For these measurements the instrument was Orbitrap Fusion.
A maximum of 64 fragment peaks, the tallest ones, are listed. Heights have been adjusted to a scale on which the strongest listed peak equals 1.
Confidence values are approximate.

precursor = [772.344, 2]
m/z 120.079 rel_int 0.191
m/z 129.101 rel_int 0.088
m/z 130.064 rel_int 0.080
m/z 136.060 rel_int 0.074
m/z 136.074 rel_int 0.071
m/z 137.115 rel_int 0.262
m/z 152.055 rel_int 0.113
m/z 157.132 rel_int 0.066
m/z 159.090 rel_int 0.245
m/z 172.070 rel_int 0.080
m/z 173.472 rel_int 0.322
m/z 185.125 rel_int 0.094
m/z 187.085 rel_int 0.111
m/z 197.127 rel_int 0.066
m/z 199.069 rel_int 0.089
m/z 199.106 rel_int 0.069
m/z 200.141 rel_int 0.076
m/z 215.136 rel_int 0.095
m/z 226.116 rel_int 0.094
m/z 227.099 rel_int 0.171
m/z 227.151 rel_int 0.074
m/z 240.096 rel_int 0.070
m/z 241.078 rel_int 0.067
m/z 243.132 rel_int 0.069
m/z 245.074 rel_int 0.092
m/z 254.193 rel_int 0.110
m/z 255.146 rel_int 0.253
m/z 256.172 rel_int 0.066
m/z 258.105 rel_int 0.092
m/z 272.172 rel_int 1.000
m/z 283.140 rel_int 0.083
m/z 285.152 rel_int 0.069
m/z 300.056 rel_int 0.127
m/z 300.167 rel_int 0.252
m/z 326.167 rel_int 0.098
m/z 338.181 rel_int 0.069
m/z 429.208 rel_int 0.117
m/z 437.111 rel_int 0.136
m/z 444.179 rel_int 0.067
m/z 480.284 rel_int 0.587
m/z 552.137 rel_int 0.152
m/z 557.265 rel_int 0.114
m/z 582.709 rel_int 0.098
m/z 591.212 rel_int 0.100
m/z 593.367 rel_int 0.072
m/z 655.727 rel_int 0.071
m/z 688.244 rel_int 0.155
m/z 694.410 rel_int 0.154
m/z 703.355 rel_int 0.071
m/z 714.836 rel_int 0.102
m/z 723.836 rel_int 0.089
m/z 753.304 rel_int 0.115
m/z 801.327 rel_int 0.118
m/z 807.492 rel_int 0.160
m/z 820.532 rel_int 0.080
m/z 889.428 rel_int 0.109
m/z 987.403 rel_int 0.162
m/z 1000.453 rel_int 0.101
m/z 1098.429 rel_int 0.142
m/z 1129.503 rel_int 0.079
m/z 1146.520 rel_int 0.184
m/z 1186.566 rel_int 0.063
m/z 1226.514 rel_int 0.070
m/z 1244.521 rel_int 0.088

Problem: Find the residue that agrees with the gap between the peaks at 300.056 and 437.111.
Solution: The separation is 137.055, consistent with histidine (H) at residue mass 137.059.

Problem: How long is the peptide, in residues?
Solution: Length: 11 residues.

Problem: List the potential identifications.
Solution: WIEQWIK[Label:13C(6)15N(2)]DHNS[Phospho], probability 99%

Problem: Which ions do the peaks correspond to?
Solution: imm. W 159.09; a2 272.17; y2 300.06; b2 300.17; b3 429.21; y3 437.11; internal EQW 444.18; y4 552.14; b4 557.27; y5 688.24; y6-H3PO4 703.36; y6 801.33; y7-H3PO4 889.43; y7 987.40; y8-NH3 1098.43; y9-H3PO4 1146.52

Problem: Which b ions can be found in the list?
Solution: b2, b3 and b4.

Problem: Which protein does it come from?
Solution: Adenylate kinase isoenzyme 6 (AK6, Q9Y3D8), residues 162 to 172.